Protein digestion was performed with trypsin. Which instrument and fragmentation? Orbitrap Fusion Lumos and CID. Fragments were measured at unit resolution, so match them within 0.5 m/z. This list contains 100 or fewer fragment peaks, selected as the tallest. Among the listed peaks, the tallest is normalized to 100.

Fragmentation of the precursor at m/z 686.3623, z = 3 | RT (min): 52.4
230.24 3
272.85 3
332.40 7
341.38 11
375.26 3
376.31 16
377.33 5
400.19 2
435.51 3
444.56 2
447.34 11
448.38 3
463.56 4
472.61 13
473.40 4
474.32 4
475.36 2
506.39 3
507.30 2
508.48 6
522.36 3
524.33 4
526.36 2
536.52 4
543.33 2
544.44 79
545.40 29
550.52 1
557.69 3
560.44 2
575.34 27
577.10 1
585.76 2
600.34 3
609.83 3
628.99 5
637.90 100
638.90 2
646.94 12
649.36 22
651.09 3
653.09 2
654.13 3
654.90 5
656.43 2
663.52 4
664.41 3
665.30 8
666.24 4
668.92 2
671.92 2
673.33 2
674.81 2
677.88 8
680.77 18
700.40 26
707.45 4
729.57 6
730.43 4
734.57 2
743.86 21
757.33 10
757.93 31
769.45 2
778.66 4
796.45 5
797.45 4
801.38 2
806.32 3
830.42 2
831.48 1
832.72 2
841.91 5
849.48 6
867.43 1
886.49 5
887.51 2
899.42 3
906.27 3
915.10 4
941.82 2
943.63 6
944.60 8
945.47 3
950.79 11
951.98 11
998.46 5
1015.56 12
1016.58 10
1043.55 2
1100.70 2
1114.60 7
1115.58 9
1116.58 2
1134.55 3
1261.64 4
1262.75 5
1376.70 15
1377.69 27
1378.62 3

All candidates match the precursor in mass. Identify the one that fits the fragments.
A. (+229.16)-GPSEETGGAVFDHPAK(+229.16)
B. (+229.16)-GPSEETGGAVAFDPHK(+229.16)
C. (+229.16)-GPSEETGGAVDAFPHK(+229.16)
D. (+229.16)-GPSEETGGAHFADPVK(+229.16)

Option A. Matched b and y fragment ions: 22 for A, 13 for B, 14 for C and 12 for D.

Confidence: 99%
Fragment matches:
y3	544.44
y3 isotope	545.40
p-H2O+++	680.77
y1	376.31
b12	1376.70
b8++ or y6++	472.61
b9	1015.56
y2	447.34
y4++	341.38
b13++	757.33
y11++	665.30
b8	944.60
b10	1114.60
y6	943.63
b9++	508.48
y5	796.45
y1 isotope	377.33
b11	1261.64
b8 isotope	945.47
b4	600.34
y2 isotope	448.38
b6	830.42
b6 isotope	831.48